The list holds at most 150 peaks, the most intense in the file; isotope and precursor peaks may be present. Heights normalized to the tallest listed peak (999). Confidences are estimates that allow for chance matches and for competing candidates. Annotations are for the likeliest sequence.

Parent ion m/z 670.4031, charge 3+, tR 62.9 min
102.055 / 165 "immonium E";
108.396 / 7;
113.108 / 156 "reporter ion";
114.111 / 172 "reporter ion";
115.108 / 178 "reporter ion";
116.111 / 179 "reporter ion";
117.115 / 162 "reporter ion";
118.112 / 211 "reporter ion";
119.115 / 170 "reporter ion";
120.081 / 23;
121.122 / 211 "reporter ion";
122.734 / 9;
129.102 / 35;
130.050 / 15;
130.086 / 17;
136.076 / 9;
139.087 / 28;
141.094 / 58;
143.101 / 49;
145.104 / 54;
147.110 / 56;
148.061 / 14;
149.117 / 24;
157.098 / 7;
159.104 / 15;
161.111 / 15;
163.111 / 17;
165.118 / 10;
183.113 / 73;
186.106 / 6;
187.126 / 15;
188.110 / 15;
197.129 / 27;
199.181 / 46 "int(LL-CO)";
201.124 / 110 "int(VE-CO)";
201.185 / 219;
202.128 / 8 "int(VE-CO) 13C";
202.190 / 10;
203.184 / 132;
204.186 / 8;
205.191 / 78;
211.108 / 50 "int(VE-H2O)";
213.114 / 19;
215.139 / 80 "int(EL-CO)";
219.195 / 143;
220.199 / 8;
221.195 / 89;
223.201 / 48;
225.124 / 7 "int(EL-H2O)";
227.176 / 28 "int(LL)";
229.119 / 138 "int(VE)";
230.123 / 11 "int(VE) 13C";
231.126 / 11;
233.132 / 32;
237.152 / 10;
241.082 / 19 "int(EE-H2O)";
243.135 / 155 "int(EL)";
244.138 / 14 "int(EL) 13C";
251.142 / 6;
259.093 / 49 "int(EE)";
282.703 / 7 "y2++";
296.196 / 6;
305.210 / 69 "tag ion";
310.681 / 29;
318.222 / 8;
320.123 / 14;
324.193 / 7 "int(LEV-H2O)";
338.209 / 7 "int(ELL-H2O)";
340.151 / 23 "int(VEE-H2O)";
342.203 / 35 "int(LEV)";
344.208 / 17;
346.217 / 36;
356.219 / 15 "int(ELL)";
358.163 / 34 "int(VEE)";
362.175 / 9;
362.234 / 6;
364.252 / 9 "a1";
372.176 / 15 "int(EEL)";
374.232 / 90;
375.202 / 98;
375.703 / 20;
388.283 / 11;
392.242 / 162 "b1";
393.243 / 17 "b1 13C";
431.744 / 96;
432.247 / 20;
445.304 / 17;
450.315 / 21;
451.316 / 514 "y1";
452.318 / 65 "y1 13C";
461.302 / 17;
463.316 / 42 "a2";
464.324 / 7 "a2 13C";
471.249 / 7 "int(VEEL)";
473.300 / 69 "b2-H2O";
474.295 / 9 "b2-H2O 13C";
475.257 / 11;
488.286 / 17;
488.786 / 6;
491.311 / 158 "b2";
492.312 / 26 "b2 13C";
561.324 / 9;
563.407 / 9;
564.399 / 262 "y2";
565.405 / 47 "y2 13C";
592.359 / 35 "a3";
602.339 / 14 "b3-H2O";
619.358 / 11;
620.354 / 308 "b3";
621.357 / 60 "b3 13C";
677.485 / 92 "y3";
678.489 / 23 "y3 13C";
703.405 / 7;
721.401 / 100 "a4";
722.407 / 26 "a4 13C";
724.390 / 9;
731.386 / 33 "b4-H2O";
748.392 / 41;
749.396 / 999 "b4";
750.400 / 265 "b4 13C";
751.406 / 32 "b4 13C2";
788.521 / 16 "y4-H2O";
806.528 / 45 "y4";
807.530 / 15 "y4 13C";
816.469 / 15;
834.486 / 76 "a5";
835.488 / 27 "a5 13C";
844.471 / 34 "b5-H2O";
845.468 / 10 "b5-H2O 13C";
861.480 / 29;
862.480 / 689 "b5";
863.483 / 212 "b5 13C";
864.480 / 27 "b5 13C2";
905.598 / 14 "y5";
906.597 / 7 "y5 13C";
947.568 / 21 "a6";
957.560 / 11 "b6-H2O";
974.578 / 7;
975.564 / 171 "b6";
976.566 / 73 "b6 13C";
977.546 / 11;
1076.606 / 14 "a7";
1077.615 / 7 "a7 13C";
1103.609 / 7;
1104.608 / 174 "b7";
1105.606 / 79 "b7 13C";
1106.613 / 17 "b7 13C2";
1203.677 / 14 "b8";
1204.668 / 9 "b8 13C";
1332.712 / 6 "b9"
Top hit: [+304.2054]-SVEELLEVELLK[+304.2054]
Match confidence: firm, 99%
Modifications: an iTRAQ 8-plex tag on the N-terminus and an iTRAQ 8-plex tag on K12
Monoisotopic mass: 2008.1917 Da
Precursor error: -2.1 ppm
Explained intensity: 78%
Backbone bonds with an ion: 11 of 11
Source protein: Kinectin 1 (Ktn1, A0A8I6A4W2)
Position in protein: 814-825
Order not fixed by the main ion series: none

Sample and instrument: The sample was obtained from Rattus rattus. Conditions of this sample: material: INS-1E insulinoma cells; strain: INS-1E. The proteins were cleaved with trypsin. The instrument in this experiment was LTQ Orbitrap Velos; ions were fragmented by HCD.